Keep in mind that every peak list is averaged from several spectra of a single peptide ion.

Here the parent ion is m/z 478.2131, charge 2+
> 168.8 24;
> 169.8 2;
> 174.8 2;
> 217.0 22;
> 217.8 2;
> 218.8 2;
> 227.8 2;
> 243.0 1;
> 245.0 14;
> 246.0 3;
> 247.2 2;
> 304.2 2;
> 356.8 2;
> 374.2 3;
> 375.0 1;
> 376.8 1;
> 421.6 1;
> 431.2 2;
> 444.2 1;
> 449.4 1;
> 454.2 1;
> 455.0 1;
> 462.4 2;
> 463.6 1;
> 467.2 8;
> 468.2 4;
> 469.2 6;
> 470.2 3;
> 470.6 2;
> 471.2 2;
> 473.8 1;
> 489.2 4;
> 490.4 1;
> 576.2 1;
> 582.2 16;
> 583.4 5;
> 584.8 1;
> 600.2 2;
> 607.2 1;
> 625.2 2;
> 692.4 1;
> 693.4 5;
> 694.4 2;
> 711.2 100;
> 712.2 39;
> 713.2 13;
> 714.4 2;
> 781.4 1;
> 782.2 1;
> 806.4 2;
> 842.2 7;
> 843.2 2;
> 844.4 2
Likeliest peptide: LMEDYER (99%)
Modified residues: none | Chemical formula: C40H62N10O15S | Monoisotopic mass: 954.4117 Da | Matched intensity: 69%
Ion assignments: 711.2 = y5, 712.2 = y5 M+1, 217.0 = a2, 582.2 = y4, 245.0 = b2, 467.2 = y3, 842.2 = y6, 469.2 = parent-H2O 2+, 693.4 = y5-H2O, 489.2 = b4, 374.2 = b3, 304.2 = y2, 843.2 = y6 M+1, 694.4 = y5-H2O M+1, 490.4 = b4 M+1

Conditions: Sample: Danio rerio. Spectra were acquired by CID fragmentation. Fragment m/z values are accurate only to about 0.5.